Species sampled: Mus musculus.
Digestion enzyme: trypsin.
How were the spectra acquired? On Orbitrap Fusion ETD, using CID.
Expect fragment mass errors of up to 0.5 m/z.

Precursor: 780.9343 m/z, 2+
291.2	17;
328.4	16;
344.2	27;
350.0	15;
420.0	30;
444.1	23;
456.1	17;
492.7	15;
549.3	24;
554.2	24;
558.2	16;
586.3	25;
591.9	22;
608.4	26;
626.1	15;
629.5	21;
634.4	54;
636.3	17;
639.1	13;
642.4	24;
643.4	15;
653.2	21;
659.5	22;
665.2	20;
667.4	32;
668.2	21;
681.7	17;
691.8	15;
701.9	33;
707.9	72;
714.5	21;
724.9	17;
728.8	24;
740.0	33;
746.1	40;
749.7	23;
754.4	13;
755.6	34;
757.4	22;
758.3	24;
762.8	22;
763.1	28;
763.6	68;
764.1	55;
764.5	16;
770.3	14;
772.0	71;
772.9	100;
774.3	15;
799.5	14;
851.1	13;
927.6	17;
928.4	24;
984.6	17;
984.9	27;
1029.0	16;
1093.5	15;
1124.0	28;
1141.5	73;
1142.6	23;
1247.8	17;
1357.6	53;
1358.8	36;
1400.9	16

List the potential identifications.
GRTELLKETISEGK
Conf.: strong, 95%

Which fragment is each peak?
[(420.0, "y4"), (634.4, "y6"), (763.1, "y7"), (444.1, "b4"), (1141.5, "b10"), (1357.6, "b12"), (707.9, "b13++"), (653.2, "b6-NH3"), (642.4, "a6"), (772.0, "parent-H2O++"), (772.9, "parent-NH3++"), (1142.6, "b10 M+1")]

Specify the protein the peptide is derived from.
Myelin-oligodendrocyte glycoprotein (Mog, Q61885), residues 95 to 108.